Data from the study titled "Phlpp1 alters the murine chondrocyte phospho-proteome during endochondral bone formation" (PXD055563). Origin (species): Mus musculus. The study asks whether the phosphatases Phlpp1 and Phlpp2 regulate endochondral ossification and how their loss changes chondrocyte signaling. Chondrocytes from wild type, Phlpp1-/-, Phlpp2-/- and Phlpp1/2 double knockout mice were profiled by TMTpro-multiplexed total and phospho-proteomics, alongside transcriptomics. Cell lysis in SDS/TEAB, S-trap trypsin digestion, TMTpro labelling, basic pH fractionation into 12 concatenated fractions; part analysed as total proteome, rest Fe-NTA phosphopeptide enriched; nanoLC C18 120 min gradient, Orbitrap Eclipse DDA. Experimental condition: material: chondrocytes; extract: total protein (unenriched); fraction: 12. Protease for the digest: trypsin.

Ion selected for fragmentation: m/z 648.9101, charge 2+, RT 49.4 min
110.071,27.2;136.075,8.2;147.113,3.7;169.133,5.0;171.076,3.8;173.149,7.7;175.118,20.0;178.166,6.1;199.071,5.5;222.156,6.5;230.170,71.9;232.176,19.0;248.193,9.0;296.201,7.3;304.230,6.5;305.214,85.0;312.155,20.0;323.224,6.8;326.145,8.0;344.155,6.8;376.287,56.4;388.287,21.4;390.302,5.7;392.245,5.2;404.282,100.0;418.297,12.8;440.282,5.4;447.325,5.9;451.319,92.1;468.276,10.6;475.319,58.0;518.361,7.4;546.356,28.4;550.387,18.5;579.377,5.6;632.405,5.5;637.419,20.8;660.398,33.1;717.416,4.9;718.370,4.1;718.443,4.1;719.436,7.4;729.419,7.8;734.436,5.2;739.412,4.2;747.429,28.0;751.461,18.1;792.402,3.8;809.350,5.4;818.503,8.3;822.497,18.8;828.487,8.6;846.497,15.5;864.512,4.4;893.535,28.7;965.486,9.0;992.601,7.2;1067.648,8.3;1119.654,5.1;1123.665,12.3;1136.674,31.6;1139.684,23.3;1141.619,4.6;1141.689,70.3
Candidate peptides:
1) (tmtpro)-VAANSVK(tmtpro): confident
Mods: a TMTpro tag on the N-terminus and a TMTpro tag on K7; Formula: C45[13C]14H103N11[15N]4O16; Calculated mass: 1295.8058 Da; Share of listed intensity explained: 57%; Backbone bonds with an ion: 6 of 6; Observed mass: 1295.806 Da; Stretches of unproven order: none
Explained peaks: whole tag (305.214), int(AANS) (344.155), a1 (376.287), b1 (404.282), a2 (447.325), y1 (451.319), b2 (475.319), a3 (518.361), b3 (546.356), y2 (550.387), a4 (632.405), y3 (637.419), b4 (660.398), a5 (719.436), b5-H2O (729.419), y4-NH3 (734.436), b5 (747.429), y4 (751.461), a6 (818.503), y5 (822.497), b6-H2O (828.487), b6 (846.497), y6 (893.535)